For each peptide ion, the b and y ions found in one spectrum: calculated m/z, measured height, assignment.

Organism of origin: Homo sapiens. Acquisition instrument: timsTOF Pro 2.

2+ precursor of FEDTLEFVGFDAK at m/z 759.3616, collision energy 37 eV
277.12	34	b2
333.18	41	y3
392.15	47	b3
480.25	56	y4
493.19	100	b4
537.27	62	y5
606.28	34	b5
636.34	47	y6
735.32	45	b6
783.40	79	y7
912.45	23	y8
981.46	27	b8
1025.53	31	y9
1126.58	41	y10
1241.60	45	y11

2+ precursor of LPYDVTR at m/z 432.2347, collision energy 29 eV
375.24	30	y3
490.26	51	y4
653.33	100	y5
689.35	26	b6
750.38	39	y6

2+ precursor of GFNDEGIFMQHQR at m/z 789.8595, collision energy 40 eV
303.18	39	y2
319.14	90	b3
434.17	50	b4
440.24	100	y3
563.21	42	b5
568.30	18	y4
620.23	41	b6
699.34	45	y5
733.32	45	b7
846.40	33	y6
959.49	25	y7
1016.51	39	y8
1145.55	35	y9
1374.62	27	y11

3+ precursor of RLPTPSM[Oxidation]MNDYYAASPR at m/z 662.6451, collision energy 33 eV
359.20	43	y3
367.25	39	b3
400.21	6	b7^2
430.24	20	y4
468.29	40	b4
501.28	100	y5
652.38	37	b6
661.80	8	b11^2
664.34	45	y6
743.33	20	b12^2
799.41	25	b7
814.37	34	b14^2
827.40	13	y7
915.41	20	y16^2
930.45	28	b8
942.43	22	y8
1056.47	14	y9

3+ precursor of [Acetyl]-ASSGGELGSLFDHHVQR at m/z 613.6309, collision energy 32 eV
402.25	85	y3
469.73	94	y7^2
526.28	71	y8^2
539.30	71	y4
598.30	69	y10^2
654.84	80	y11^2
676.36	40	y5
747.88	17	y13^2
776.39	100	y14^2
791.39	71	y6

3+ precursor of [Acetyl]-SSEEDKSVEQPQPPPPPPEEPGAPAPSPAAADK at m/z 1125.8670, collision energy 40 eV
572.30	47	y6
718.29	64	b6
898.45	64	y19^2
904.39	61	b8
946.97	100	y20^2
995.50	72	y21^2
995.52	12	y11
1033.43	43	b9
1161.49	43	b10
1172.08	67	y24^2
1226.56	73	b23^2
1386.60	73	b12

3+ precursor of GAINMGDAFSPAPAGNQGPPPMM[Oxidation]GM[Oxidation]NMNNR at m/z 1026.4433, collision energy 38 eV
403.20	74	y3
487.23	70	b5
544.25	72	b6
648.29	39	y5
659.28	34	b7
662.77	65	y11^2
711.29	70	y12^2
739.80	53	y13^2
852.35	32	y7
860.85	100	y15^2
877.39	44	b9
889.37	72	y16^2
964.42	37	b10
973.41	7	y18^2
999.38	79	y8
1057.46	49	y20^2
1061.47	46	b11
1100.97	37	y21^2
1132.51	76	b12
1210.02	66	y23^2
1296.05	5	y25^2
1324.53	63	y11
1357.62	32	b15
1421.58	19	y12
1471.66	42	b16
1478.60	47	y13

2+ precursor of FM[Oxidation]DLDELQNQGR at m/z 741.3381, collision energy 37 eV
295.11	78	b2
410.14	92	b3
474.24	88	y4
602.30	76	y5
638.25	90	b5
715.38	100	y6
844.43	62	y7
880.38	88	b7
959.45	66	y8
1072.54	40	y9
1187.57	65	y10

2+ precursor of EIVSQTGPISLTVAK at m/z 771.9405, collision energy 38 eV
243.13	63	b2
317.22	31	y3
342.20	37	b3
418.27	37	y4
429.23	24	b4
531.35	25	y5
557.29	23	b5
618.38	21	y6
658.34	13	b6
715.36	11	b7
731.47	5	y7
828.52	60	y8
885.54	100	y9
925.50	25	b9
986.59	54	y10
1114.65	32	y11
1201.68	63	y12
1300.75	20	y13

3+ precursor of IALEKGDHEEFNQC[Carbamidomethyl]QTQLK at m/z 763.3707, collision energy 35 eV
260.20	94	y2
388.26	100	y3
427.26	84	b4
489.30	31	y4
635.31	72	b11^2
692.33	97	b12^2
727.40	77	b7
777.39	84	y6
864.46	59	b8
867.38	94	y14^2
905.45	62	y7
931.43	43	y15^2
995.95	97	y16^2
1019.49	38	y8
1052.49	92	y17^2

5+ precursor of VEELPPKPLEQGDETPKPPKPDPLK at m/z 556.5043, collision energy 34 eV
260.20	54	y2
357.25	72	y3
358.16	55	b3
558.84	59	y10^2
569.33	69	y5
759.91	100	y14^2
794.48	72	y7
888.46	69	y16^2
891.53	63	y8
993.53	73	y18^2
1116.68	33	y10